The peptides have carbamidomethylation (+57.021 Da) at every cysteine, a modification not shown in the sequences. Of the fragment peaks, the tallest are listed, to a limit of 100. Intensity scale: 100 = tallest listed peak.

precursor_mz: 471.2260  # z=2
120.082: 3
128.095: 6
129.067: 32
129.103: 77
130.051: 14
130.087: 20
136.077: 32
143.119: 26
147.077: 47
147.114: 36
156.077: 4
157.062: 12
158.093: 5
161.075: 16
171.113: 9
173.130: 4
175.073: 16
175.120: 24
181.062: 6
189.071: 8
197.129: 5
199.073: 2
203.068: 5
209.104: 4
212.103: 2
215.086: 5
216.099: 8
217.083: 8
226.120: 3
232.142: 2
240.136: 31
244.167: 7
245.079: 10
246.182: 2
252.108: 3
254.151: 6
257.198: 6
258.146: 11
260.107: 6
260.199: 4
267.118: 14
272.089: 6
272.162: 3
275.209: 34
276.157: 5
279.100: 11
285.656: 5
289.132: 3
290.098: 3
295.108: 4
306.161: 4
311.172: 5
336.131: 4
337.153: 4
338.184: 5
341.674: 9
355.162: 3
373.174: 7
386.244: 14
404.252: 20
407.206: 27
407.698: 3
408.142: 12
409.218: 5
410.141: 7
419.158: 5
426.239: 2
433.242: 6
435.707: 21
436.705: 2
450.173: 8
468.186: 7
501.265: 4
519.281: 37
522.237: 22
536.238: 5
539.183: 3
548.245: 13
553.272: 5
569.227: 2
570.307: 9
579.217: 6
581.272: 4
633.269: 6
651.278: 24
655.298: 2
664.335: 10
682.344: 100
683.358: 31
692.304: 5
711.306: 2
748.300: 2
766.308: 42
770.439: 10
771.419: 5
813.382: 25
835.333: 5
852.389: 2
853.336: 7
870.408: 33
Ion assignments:
147.114	y1 +K
275.209	y2 +K
404.252	y3 +E
519.281	y4 +D
682.344	y5 +Y
341.674	y5 2+
813.382	y6 +M
870.408	y7 +G
435.707	y7 2+
129.067	b2 +AG
260.107	b3 +M
129.103	y1-H2O
130.087	y1-NH3
257.198	y2-H2O
386.244	y3-H2O
501.265	y4-H2O
664.335	y5-H2O
852.389	y7-H2O
355.162	int DEK-H2O
373.174	int DEK
408.142	int YDE
410.141	int MYD
536.238	int YDEK
539.183	int MYDE
136.077	imm(Y)
Candidate sequences:
- AGMYDEKK | confident, 99%
Mods: none | Error: +5.3 ppm | Backbone bonds with an ion: 7 of 7 | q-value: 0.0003 | Order not fixed by the main ion series: none

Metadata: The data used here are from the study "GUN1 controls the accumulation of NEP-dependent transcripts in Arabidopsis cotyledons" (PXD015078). Sample organism: Arabidopsis thaliana. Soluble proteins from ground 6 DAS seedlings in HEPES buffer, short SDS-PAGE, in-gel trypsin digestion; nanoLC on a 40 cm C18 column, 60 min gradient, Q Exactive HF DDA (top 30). Conditions of this sample: strain: Col-0; genotype: wild type; material: seedlings (cotyledons); treatment: lincomycin; time: 6 days after sowing; extract: soluble protein fraction. The protein sample was treated with trypsin for digestion.